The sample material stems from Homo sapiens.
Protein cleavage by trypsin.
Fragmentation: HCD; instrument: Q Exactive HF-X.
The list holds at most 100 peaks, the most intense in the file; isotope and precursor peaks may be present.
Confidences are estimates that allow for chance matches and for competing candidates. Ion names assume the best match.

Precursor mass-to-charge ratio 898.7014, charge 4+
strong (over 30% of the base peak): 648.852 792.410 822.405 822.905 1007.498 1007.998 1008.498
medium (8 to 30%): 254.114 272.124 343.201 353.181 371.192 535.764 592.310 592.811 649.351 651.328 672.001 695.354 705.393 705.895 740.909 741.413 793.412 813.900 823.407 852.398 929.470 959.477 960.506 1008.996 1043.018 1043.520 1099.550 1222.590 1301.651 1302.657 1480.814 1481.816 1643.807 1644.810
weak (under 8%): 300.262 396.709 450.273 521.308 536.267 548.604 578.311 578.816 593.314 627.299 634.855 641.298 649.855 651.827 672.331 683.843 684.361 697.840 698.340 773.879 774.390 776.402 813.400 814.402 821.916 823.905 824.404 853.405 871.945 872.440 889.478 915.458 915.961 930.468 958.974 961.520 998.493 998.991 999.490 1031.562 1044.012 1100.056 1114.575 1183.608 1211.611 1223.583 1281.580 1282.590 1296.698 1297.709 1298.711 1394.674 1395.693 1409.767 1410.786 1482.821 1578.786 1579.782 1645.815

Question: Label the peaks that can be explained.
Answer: y6 695.35 | y7 +P 792.41 | y7++ 396.71 | y8 +H 929.47 | y9+++ +Q 353.18 | y11 +PF 1301.65 | y11++ 651.33 | y14++ +SGT 773.88 | y15 +P 1643.81 | y15++ 822.41 | y15+++ 548.60 | y16++ +V 871.95 | y17++ +S 915.46 | y18++ +S 958.97 | y19++ +P 1007.50 | y19+++ 672.00 | y20++ +A 1043.02 | y21++ +L 1099.55 | b12 1281.58 | b12++ 641.30 | b13 +L 1394.67 | b13++ 697.84 | b15 +LA 1578.79 | y15-H2O++ 813.40 | y15-NH3++ 813.90 | y19-H2O++ 998.49 | b5-H3PO4 450.27 | b6-H3PO4 521.31 | b11-H3PO4++ 535.76 | b12-H3PO4 1183.61 | b12-H3PO4++ 592.31 | b13-H3PO4 1296.70 | b13-H3PO4++ 648.85 | b14-H3PO4++ 705.39 | b15-H3PO4 1480.81 | b15-H3PO4++ 740.91 | internal PSS-H2O 254.11 | internal PSS 272.12 | internal PSSV 371.19 | b11-H3PO4++ isotope 536.27 | b12-H3PO4++ isotope 592.81 | b12-H3PO4++ 2nd isotope 593.31 | b13-H3PO4++ isotope 649.35 | b13-H3PO4++ 2nd isotope 649.86 | y11++ isotope 651.83 | y19+++ isotope 672.33 | b13++ isotope 698.34 | b14-H3PO4++ isotope 705.90 | b15-H3PO4++ isotope 741.41 | y7 isotope 793.41 | y15-NH3++ isotope 814.40 | y15++ isotope 822.91 | y15++ 2nd isotope 823.41 | y15++ 3rd isotope 823.91 | y16++ isotope 872.44 | y17++ isotope 915.96 | y8 isotope 930.47 | y18++ isotope 959.48 | y19-H2O++ isotope 998.99 | y19-H2O++ 2nd isotope 999.49 | y19++ isotope 1008.00 | y19++ 2nd isotope 1008.50 | y19++ 3rd isotope 1009.00 | y20++ isotope 1043.52 | y21++ isotope 1100.06 | b12 isotope 1282.59 | b13-H3PO4 isotope 1297.71 | b13-H3PO4 2nd isotope 1298.71 | y11 isotope 1302.66 | b15-H3PO4 isotope 1481.82 | b15-H3PO4 2nd isotope 1482.82 | b15 isotope 1579.78 | y15 isotope 1644.81 | y15 2nd isotope 1645.82

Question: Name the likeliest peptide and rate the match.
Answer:
1. LS[Phospho]PVAAPHEEGLLLAPSSVPSGTPFQHPPWGSSR[Label:13C(6)] (prob. 0.99)

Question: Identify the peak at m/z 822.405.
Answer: Assignment for m/z 822.405: y15++, i.e. the last 15 residues (PSGTPFQHPPWGSSR), charge 2+.

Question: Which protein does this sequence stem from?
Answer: Bromo adjacent homology domain-containing 1 protein (BAHD1, Q8TBE0), residues 404 to 437.

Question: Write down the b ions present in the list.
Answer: b12, b13 and b15.

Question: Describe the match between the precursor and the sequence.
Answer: Theoretical m/z = 898.6986, thus error = +3.1 ppm.